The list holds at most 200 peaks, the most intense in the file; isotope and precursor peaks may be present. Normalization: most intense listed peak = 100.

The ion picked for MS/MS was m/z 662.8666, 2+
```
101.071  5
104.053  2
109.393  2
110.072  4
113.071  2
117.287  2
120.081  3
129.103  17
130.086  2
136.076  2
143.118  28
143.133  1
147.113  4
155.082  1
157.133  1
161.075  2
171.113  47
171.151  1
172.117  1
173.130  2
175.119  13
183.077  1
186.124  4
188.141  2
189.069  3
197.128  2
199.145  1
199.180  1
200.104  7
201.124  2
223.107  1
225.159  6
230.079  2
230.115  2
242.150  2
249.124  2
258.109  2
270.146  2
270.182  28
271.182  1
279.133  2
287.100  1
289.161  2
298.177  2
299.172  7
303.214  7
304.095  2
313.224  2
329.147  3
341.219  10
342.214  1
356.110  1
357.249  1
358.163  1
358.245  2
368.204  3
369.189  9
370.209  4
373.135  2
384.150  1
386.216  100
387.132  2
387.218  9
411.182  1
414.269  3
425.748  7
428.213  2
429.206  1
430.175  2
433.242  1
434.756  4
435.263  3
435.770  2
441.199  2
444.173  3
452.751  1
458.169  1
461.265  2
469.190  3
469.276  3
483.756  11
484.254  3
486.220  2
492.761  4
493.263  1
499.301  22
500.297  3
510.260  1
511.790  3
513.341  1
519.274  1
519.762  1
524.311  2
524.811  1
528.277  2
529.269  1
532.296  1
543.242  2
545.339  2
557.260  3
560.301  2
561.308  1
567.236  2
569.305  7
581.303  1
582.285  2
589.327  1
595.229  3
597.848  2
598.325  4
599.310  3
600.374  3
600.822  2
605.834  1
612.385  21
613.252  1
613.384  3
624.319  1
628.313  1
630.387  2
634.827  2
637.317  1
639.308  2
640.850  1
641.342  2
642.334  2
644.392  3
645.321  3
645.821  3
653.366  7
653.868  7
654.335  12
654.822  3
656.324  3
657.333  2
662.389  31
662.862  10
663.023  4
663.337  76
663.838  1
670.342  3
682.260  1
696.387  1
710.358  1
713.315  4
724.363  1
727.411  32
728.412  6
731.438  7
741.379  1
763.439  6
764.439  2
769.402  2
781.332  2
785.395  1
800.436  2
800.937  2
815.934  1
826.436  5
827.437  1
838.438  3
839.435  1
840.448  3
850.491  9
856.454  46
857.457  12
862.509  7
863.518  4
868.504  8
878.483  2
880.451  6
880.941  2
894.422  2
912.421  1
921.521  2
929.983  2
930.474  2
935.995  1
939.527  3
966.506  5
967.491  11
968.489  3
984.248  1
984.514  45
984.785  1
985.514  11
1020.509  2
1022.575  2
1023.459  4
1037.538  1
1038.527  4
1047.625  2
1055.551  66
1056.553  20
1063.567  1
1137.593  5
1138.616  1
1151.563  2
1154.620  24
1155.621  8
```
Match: AVVAQEDLIPNR, probability 0.99
Theoretical neutral mass: 1323.7147 Da
Precursor error: +3.0 ppm
Intensity explained: 60%
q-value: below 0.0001
Protein match: DNA-directed RNA polymerase (rpoB2, Q6LXJ0)
Protein's organism: Methanococcus maripaludis
Order not fixed by the main ion series: A1-V2
Ion assignments: y1 (175.119), y2 (289.161), y3 (386.216), y4 (499.301), y5 (612.385), y6 (727.411), y7 (856.454), y8 (984.514), y8^2+ (492.761), y9 (1055.551), y9^2+ (528.277), y10 (1154.620), b2 (171.113), b3 (270.182), b4 (341.219), b5 (469.276), b6 (598.325), b8 (826.436), y3-H2O (368.204), y3-NH3 (369.189), y7-H2O (838.438), y8-H2O (966.506), y8-NH3 (967.491), y8-H2O^2+ (483.756), y9-H2O (1037.538), y9-NH3 (1038.527), y9-H2O^2+ (519.274), y9-NH3^2+ (519.762), y10-NH3 (1137.593), y10-NH3^2+ (569.305), a2 (143.118), a4 (313.224), precursor^2+ (662.862), internal VV-CO (171.151), internal VV (199.145), internal AQ (200.104), internal QE-CO (230.115), internal QE (258.109), internal VAQ (299.172), internal AQE (329.147), internal EDL (358.163), internal QED (373.135), internal VAQE (428.213), internal AQED (444.173), internal QEDL (486.220), imm. Q (101.071), b2 13C (172.117), b3 13C (271.182), y3 13C (387.218), y8-H2O^2+ 13C (484.254), y8^2+ 13C (493.263), y5 13C (613.384), y6 13C (728.412), b8 13C (827.437), y7-H2O 13C (839.435), y7 13C (857.457), y8-NH3 13C (968.489), y8 13C (985.514), y9 13C (1056.553), y10 13C (1155.621)

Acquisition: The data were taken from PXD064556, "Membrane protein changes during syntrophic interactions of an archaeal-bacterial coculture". Organisms in this study: Nitratidesulfovibrio vulgaris str. Hildenborough and Methanococcus maripaludis S2. The protein sample was treated with trypsin for digestion. Fragmentation by HCD; spectra measured on Orbitrap Exploris 480.